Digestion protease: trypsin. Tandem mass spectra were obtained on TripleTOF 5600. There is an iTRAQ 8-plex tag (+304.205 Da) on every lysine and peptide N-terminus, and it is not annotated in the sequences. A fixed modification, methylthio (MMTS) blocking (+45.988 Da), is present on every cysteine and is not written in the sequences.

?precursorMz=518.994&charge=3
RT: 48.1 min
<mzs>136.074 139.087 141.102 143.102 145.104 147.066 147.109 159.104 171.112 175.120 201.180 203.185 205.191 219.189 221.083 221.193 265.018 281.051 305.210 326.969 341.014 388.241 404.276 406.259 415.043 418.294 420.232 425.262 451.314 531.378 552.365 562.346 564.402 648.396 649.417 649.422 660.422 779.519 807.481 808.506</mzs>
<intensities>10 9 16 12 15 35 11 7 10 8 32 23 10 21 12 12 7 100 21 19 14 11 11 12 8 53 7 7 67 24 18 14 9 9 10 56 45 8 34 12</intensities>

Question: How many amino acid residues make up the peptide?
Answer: Its length is 8 residues.

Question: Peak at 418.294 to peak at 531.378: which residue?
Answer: The gap amounts to 113.084; the matching residue is leucine or isoleucine (L/I) at residue mass 113.084.

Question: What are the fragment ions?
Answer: y1 (451.314); y2 (552.365); y3 (649.417); b1 (418.294); b2 (531.378); b3 (660.422); b4 (807.481); whole tag (305.210)

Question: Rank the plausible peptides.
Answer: IIEFVPTK (confidence 99%)

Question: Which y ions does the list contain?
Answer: y1, y2 and y3.

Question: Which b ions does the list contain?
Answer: b1, b2, b3 and b4.

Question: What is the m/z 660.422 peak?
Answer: For m/z 660.422, the assignment is b3: the first 3 residues (IIE), charge 1+.